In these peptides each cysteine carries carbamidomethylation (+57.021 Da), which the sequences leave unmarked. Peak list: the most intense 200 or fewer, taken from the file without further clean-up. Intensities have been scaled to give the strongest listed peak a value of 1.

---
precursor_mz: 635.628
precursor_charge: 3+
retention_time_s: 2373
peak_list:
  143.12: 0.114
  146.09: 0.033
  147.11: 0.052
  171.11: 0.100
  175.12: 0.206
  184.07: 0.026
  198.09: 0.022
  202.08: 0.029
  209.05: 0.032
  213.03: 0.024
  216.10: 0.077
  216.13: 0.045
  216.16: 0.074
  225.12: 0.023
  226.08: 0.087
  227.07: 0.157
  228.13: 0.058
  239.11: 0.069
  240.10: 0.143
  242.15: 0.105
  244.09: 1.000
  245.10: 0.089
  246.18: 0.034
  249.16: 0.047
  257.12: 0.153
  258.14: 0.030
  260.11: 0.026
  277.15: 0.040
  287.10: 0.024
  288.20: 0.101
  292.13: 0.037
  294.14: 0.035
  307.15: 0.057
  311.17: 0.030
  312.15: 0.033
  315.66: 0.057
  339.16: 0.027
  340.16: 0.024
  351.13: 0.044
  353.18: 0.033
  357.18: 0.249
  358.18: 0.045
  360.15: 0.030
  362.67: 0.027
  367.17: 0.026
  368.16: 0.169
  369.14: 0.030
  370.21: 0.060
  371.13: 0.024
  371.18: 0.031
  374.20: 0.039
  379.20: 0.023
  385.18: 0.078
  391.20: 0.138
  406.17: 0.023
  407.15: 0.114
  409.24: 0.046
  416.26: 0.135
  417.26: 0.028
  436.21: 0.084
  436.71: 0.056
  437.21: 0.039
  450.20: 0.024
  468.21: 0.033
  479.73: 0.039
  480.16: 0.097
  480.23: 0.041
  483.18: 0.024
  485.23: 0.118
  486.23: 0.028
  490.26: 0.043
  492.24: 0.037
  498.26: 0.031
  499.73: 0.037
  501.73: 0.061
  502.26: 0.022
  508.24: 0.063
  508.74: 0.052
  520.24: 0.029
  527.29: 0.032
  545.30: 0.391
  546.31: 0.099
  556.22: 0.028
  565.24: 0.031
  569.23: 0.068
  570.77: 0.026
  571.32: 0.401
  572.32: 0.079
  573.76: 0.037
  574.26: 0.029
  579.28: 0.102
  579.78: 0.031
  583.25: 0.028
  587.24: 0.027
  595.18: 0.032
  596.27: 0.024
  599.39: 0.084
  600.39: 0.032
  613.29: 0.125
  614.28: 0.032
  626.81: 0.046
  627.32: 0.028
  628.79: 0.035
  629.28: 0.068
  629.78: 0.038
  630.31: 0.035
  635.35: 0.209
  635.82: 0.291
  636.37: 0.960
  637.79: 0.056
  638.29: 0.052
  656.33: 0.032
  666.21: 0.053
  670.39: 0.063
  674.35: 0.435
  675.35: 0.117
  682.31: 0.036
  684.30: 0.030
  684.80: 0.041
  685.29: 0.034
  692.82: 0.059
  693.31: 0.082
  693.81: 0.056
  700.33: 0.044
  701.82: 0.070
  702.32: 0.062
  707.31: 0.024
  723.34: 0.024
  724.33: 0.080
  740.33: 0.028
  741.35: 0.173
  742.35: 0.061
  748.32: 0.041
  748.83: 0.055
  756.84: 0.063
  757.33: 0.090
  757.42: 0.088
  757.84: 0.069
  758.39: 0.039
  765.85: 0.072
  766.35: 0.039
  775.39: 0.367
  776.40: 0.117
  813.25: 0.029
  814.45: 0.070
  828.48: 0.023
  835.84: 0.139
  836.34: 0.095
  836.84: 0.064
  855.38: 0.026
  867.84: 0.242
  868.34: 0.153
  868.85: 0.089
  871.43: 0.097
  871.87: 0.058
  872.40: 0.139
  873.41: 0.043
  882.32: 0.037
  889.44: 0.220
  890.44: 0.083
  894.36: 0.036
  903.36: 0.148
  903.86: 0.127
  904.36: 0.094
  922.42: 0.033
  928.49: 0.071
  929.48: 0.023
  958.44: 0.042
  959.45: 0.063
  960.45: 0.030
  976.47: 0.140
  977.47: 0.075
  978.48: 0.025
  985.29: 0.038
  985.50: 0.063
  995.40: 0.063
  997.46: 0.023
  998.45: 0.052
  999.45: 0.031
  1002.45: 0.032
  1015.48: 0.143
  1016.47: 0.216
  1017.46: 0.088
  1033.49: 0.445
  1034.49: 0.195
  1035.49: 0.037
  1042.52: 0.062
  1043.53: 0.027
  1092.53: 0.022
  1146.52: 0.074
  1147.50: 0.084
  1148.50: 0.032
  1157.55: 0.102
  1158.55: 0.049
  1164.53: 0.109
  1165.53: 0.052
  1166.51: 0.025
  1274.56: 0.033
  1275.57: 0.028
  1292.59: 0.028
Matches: {"DQIQQQMGSNTEEQIR": 0.99}
Molecular formula: C75H125N25O31S | Matched intensity: 49% | Backbone bonds with an ion: 14 of 15 | Species: Bos taurus | Observed mass: 1903.862 Da | Residues the ladder does not order: D1-Q2
Annotated peaks: 175.12: y1+, 184.07: int. SN-H2O, 202.08: int. SN, 216.10: a2+, 226.08: b2-H2O+, 227.07: b2-NH3+, 242.15: int. QI, 244.09: b2+, 245.10: b2+ iso1, 257.12: int. QQ, 260.11: int. QM, 288.20: y2+, 339.16: b3-H2O+, 357.18: b3+, 358.18: b3+ iso1, 360.15: int. GSNT, 370.21: int. QIQ, 379.20: y6-H2O++, 385.18: int. QQQ, 416.26: y3+, 417.26: y3+ iso1, 436.21: y7-H2O++, 436.71: y7-NH3++, 437.21: y7-NH3++ iso1, 468.21: b4-NH3+, 479.73: y8-H2O++, 480.23: y8-NH3++, 485.23: b4+, 498.26: int. QIQQ, 508.24: y9-H2O++, 508.74: y9-NH3++, 527.29: y4-H2O+, 545.30: y4+, 546.31: y4+ iso1, 573.76: y10-H2O++, 574.26: y10-NH3++, 596.27: b5-NH3+, 613.29: b5+, 637.79: y11-H2O++, 638.29: y11-H2O++ iso1, 656.33: y5-H2O+, 674.35: y5+, 675.35: y5+ iso1, 701.82: y12-H2O++, 702.32: y12-H2O++ iso1, 723.34: b6-H2O+, 724.33: b6-NH3+, 741.35: b6+, 742.35: b6+ iso1, 765.85: y13-H2O++, 766.35: y13-H2O++ iso1, 775.39: y6+, 776.40: y6+ iso1, 871.43: y7-H2O+, 889.44: y7+, 890.44: y7+ iso1, 959.45: y8-NH3+, 960.45: y8-NH3+ iso1, 976.47: y8+, 977.47: y8+ iso1, 978.48: y8+ iso2, 1015.48: y9-H2O+, 1016.47: y9-NH3+, 1017.46: y9-NH3+ iso1, 1033.49: y9+, 1034.49: y9+ iso1, 1035.49: y9+ iso2, 1146.52: y10-H2O+, 1147.50: y10-NH3+, 1148.50: y10-NH3+ iso1, 1164.53: y10+, 1165.53: y10+ iso1, 1274.56: y11-H2O+, 1275.57: y11-H2O+ iso1, 1292.59: y11+

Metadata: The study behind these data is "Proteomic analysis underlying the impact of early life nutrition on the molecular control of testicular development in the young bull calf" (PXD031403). Sample organism: Bos taurus. Conditions of this sample: material: testes parenchyma. Enzyme: trypsin. Spectra were acquired by HCD fragmentation; the instrument was Q Exactive.